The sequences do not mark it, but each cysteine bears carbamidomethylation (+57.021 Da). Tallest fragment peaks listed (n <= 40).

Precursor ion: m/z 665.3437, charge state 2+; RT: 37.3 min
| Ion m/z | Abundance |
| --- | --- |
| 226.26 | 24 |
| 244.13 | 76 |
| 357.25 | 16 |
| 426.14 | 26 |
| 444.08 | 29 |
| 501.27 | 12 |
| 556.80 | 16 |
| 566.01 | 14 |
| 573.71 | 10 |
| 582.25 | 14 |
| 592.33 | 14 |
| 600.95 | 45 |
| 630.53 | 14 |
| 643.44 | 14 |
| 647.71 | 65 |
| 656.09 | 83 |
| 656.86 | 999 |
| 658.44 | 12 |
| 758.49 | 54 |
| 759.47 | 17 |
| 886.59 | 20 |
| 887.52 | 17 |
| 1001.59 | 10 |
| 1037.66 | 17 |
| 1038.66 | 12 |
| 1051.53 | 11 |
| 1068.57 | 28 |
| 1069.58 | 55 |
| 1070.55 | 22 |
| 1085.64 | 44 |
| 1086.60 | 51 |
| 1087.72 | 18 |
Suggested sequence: QAEDKGACLLPK (0.99)
Modified residues: only the fixed ones | Formula: C56H96N16O19S | Share of listed intensity explained: 26% | Bonds covered: 3 of 11 | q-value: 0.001 | Protein: Albumin (ALB, P02769) | Observed mass: 1328.673 Da
Fragment ions: y2 244.13, y7 758.49, y8 886.59, b10 1086.60, y2-H2O 226.26, b4-H2O 426.14, b10-H2O 1068.57, b10-NH3 1069.58, parent-H2O++ 656.09, y7 isotope 759.47, b10-NH3 isotope 1070.55, b10 isotope 1087.72

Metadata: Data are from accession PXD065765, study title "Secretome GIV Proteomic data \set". The sample was sourced from Grouper iridovirus. The sample: strain: grouper kidney (GK) cell line; material: culture supernatant (secretome); treatment: Grouper iridovirus infection; dose: MOI 0.1; time: 24 hours post infection; extract: 0.1 µm filtered, 3 kDa concentrated supernatant proteins. The protease used was trypsin. Instrument used: LTQ Orbitrap Velos. Fragmentation used: CID. MS2 resolution: low (0.5 m/z tolerance).